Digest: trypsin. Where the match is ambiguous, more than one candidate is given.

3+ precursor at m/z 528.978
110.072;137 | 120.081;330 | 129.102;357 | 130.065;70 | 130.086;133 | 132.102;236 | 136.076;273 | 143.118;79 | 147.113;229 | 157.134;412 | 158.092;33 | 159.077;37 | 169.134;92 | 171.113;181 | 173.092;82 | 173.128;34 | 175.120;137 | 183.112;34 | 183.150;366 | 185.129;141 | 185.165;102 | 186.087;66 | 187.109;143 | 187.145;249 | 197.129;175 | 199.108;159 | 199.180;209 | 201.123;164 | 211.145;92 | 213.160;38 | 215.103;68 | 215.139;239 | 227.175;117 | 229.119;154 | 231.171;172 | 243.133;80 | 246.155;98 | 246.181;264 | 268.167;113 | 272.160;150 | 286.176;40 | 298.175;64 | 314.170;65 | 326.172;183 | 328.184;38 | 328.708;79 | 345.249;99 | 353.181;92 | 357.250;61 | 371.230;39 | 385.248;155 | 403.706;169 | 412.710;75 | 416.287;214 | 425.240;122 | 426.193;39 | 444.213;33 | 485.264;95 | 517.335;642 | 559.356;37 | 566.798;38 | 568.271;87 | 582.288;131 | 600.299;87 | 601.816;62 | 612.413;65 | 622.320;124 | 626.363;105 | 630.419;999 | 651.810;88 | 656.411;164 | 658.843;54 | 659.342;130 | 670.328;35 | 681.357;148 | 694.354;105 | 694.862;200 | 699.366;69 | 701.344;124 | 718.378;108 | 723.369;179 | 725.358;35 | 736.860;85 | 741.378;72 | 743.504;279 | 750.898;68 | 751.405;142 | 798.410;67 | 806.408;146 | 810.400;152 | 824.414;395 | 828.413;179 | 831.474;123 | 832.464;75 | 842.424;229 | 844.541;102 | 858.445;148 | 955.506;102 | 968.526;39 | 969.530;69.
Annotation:
m/z 129.102: y1-H2O
m/z 130.086: y1-NH3
m/z 147.113: y1
m/z 169.134: a2
m/z 173.128: y3(2+)
m/z 197.129: b2
m/z 246.181: y2
m/z 268.167: LTA-H2O internal
m/z 272.160: TAV internal
m/z 286.176: LTA internal
m/z 298.175: b3
m/z 345.249: y3
m/z 371.230: TAVV internal
m/z 416.287: y4
m/z 517.335: y5
m/z 612.413: y6-H2O
m/z 622.320: b7-H2O
m/z 630.419: y6
m/z 723.369: b8-H2O
m/z 741.378: b8
m/z 743.504: y7
m/z 824.414: b9-H2O
m/z 842.424: b9
m/z 955.506: b10
Hits:
- VPTPTGSTTILTAVVK, 99%
Mods: none | Molecular formula: C71H125N17O23 | Theoretical neutral mass: 1583.9134 Da | Bonds covered: 10 of 15 | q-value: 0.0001 | Measured neutral mass: 1583.912 Da | Order not shown by the fragments: V1-P2, P4-T8